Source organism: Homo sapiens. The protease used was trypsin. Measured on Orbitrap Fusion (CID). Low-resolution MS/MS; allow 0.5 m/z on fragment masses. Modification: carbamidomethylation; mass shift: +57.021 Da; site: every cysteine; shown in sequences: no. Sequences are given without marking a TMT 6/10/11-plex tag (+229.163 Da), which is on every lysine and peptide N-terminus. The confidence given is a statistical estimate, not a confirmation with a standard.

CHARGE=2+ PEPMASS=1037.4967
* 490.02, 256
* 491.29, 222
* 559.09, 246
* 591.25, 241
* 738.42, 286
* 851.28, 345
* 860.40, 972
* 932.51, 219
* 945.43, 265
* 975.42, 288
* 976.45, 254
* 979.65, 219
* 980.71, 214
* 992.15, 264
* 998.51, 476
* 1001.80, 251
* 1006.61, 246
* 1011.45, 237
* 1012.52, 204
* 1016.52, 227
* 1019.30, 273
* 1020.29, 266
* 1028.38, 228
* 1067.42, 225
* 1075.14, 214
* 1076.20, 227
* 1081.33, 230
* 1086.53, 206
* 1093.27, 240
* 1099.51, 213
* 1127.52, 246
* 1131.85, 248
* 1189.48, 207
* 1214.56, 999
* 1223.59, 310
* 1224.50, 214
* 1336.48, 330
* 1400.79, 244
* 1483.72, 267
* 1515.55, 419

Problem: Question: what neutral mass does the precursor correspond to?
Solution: The m/z less the proton mass (1.00728), all multiplied by 2, is 2072.979 Da.

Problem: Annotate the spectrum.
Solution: 559.09: y5; 860.40: y8 +GED; 975.42: y9 +D; 1223.59: y11 +FT; 1336.48: y12 +I; 1483.72: y13 +F; 490.02: b2 +EM; 591.25: b3 +T; 738.42: b4 +F; 851.28: b5 +I; 998.51: b6 +F; 1099.51: b7 +T; 1214.56: b8 +D; 1400.79: b10 +GE; 1515.55: b11 +D; 1028.38: p-18^2; 1224.50: y11 isotope

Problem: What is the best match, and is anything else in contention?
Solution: EMTFIFTDGEDEALAR
Certainty: 90%

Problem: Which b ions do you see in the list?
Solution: b2, b3, b4, b5, b6, b7, b8, b10 and b11.